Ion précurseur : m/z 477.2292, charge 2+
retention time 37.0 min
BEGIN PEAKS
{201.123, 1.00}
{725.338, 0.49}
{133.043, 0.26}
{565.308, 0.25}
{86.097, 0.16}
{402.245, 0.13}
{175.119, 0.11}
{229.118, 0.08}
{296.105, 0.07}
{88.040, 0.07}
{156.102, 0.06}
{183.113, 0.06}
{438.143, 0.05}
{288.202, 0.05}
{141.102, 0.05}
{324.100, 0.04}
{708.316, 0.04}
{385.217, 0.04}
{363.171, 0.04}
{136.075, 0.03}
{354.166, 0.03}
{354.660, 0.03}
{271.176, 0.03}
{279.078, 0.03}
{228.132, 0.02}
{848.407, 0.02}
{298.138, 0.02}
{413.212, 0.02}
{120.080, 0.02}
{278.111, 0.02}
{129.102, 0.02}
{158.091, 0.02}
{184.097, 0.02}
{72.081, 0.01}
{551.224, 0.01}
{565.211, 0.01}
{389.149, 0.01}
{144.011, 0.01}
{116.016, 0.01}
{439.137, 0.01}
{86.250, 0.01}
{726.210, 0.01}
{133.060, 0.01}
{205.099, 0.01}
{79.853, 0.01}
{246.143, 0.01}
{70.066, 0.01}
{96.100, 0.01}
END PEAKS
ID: DIC[Carbamidomethyl]YNLR
ID confidence: 0.99
Mods: carbamidomethylation on C3
Formula: C40H64N12O13S
Mass error: +0.2 ppm
Share of listed intensity explained: 86%
Backbone bonds with an ion: 5 of 6
Source protein: Nephrocystin 3-like N-terminal domain-containing protein (ASPBRDRAFT_162737, A0A1L9U5M6)
Location: 1837-1843
Protein's organism: Aspergillus brasiliensis
Observed mass: 952.444 Da
Annotated peaks: 86.097 L/I immonium, 88.040 a1+, 133.043 C(cam) immonium, 136.075 Y immonium, 158.091 y1-NH3+, 175.119 y1+, 201.123 a2+, 228.132 int NL, 229.118 b2+, 271.176 y2-NH3+, 278.111 int YN, 288.202 y2+, 296.105 int C[Carbamidomethyl]Y-CO, 324.100 int C[Carbamidomethyl]Y, 354.660 y5-NH3++, 363.171 y5++, 385.217 y3-NH3+, 389.149 b3+, 402.245 y3+, 438.143 int C[Carbamidomethyl]YN, 551.224 int IC[Carbamidomethyl]YN, 565.308 y4+, 708.316 y5-NH3+, 725.338 y5+

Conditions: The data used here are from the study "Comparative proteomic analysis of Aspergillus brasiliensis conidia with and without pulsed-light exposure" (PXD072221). The sample material stems from Aspergillus brasiliensis CBS 101740. Recorded for this sample: strain: CBS 101740; material: conidia; treatment: untreated control; dose: 0 J/cm2. Proteins were cut into peptides with trypsin. These spectra were measured on Q Exactive HF.